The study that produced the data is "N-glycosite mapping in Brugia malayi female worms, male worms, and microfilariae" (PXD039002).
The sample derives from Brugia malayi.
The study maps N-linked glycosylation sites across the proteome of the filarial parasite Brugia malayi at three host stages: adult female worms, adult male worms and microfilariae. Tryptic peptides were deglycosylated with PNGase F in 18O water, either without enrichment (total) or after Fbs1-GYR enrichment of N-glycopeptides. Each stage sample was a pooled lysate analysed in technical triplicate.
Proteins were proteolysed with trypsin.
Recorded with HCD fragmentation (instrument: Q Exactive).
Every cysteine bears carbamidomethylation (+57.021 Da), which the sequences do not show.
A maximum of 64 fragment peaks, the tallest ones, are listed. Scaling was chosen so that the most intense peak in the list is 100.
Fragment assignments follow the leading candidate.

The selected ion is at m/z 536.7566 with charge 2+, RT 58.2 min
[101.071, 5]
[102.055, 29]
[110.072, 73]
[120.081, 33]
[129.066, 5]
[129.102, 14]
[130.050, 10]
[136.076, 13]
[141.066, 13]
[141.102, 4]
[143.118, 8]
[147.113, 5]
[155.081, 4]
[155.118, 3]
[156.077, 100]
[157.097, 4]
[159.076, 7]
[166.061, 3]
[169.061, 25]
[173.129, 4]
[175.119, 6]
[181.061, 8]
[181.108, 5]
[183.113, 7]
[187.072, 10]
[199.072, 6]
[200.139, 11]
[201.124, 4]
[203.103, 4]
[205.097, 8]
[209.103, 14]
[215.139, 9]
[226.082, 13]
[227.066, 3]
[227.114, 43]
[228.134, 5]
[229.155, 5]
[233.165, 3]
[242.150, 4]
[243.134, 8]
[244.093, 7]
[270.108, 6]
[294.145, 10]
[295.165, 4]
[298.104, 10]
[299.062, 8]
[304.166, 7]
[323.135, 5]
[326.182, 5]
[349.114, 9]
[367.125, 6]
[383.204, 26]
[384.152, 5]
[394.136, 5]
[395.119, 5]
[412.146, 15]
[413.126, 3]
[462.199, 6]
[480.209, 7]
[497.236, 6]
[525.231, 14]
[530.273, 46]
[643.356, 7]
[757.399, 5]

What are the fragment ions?
156.077: y1+ | 227.114: y2+ | 326.182: y3+ | 383.204: y4+ | 530.273: y5+ | 643.356: y6+ | 757.399: y7+ | 187.072: b2+ | 209.103: y2-H2O+ | 169.061: b2-H2O+ | 298.104: b3-H2O+ | 412.146: b4-H2O+ | 413.126: b4-NH3+ | 525.231: b5-H2O+ | 102.055: a1+ | 159.076: a2+ | 129.102: int(GV-CO) | 157.097: int(GV) | 200.139: int(NI-CO) | 205.097: int(FG) | 226.082: int(EN-H2O) | 228.134: int(NI) | 244.093: int(EN) | 304.166: int(FGV) | 110.072: Imm-H | 120.081: Imm-F

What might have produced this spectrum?
EGENIFGVAH
Estimated confidence: secure

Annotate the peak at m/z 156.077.
The peak at m/z 156.077 is assigned to y1+, which represents the last residue (H), charge 1+.

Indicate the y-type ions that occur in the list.
y1, y2, y3, y4, y5, y6 and y7.